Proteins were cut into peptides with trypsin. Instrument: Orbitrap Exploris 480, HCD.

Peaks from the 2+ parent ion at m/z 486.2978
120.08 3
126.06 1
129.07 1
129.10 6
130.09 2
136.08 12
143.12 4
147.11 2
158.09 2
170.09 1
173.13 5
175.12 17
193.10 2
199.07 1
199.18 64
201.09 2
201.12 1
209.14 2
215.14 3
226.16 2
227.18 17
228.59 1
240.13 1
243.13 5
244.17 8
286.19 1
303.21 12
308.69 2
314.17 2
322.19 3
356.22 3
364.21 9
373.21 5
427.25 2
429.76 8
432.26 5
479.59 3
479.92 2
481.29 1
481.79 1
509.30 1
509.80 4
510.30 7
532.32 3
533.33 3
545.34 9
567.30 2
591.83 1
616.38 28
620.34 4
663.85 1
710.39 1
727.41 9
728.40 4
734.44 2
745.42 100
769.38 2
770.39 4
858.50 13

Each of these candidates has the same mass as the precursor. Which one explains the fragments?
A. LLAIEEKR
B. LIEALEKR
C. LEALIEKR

Answer: B
The number of matched b and y ions is 8 for A, 13 for B and 9 for C.

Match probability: 0.99
Peak labels: {"y(6)": 745.42, "a(2)": 199.18, "y(5)": 616.38, "y(1)": 175.12, "b(2)": 227.18, "y(7)": 858.50, "y(2)": 303.21, "y(6)-H2O(2+)": 364.21, "y(4)": 545.34, "y(6)-H2O": 727.41, "y(7)(2+)": 429.76, "y(3)": 432.26, "y(6)(2+)": 373.21, "int(IE)": 243.13, "int(IE-CO)": 215.14, "b(3)": 356.22, "y(5)(2+)": 308.69, "int(IEA)": 314.17, "y(1)-NH3": 158.09, "int(EA)": 201.09, "b(4)": 427.25, "y(2)-NH3": 286.19}